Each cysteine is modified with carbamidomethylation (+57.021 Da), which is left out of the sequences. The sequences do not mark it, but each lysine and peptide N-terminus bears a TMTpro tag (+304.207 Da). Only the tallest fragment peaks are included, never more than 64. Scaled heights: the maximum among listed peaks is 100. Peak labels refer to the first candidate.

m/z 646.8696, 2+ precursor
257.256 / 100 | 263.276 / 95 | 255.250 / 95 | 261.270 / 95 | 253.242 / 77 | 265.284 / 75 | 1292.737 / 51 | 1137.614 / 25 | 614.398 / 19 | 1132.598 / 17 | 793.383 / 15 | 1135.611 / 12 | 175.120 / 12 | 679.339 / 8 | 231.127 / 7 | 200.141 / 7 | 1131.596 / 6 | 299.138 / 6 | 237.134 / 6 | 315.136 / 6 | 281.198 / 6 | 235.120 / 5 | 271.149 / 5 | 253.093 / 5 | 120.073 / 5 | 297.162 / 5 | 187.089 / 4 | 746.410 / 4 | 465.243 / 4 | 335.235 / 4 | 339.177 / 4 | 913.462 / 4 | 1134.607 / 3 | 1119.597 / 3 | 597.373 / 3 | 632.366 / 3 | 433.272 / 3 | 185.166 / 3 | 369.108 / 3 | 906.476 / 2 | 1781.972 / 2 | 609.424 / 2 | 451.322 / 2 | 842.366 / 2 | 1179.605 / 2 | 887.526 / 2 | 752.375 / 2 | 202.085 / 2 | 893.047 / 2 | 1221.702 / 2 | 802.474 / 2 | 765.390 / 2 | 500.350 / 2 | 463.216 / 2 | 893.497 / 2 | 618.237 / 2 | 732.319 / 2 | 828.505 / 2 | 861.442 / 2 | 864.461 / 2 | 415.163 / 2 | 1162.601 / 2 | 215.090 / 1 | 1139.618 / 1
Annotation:
ion	m/z
y1	175.12
y4	500.35
y5	614.40
y7	828.51
b1	465.24
b3	679.34
b4	793.38
b5	906.48
y5-NH3	597.37
a4	765.39
parent	1292.74
Best match: CVDNILVR 0.60
Observed mass: 1291.725 Da

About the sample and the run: Origin (species): Cricetulus griseus. Experimental condition: run type: fraction series; strain: CHO-K1 GS; material: cells; extract: tryptic peptides, high pH reversed-phase fraction; fraction: fraction 3. Digestion enzyme: trypsin. Instrument = timsTOF Pro.